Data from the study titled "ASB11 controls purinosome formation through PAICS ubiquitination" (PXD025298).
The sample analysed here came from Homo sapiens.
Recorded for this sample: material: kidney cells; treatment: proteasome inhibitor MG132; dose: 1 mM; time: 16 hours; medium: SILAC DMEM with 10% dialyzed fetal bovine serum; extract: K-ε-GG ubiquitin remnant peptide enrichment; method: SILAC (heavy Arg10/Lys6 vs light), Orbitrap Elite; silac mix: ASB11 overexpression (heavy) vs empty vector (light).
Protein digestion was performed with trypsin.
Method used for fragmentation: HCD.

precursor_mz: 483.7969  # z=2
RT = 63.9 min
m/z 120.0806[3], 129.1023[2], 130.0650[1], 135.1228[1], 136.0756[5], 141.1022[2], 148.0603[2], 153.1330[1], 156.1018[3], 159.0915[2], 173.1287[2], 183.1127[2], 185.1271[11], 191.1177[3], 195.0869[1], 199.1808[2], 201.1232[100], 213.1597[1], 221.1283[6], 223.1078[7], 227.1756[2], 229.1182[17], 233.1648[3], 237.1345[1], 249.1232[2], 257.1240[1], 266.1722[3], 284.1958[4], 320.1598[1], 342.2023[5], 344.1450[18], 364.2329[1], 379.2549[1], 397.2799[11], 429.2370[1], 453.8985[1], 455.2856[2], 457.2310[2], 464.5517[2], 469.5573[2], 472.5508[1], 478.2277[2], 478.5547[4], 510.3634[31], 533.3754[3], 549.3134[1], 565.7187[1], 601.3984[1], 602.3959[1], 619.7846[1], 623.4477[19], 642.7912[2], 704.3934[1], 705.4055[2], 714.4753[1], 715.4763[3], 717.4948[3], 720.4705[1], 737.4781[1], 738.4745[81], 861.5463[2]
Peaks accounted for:
* 201.1232 = a2
* 738.4745 = y6
* 510.3634 = y4
* 623.4477 = y5
* 344.1450 = b3
* 229.1182 = b2
* 397.2799 = y3
* 185.1271 = y1
* 342.2023 = int. IDI
* 284.1958 = y2
* 457.2310 = b4
* 455.2856 = int. IDIL
* 199.1808 = int. IL-CO
* 227.1756 = int. IL
* 720.4705 = y6-H2O
* 429.2370 = a4
* 213.1597 = int. IV
Ranking:
- DIDILIVR[Label:13C(6)15N(4)], near certain, 99%
Formula: C37[13C]6H77N7[15N]4O13; Mass error: +0.8 ppm; Cleavages seen: 6 of 7; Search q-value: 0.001; From protein: Isocitrate dehydrogenase [NAD] subunit gamma, mitochondrial (IDH3G, P51553); Residues: 160-167; Neutral mass: 965.579 Da; Residues the ladder does not order: D1-I2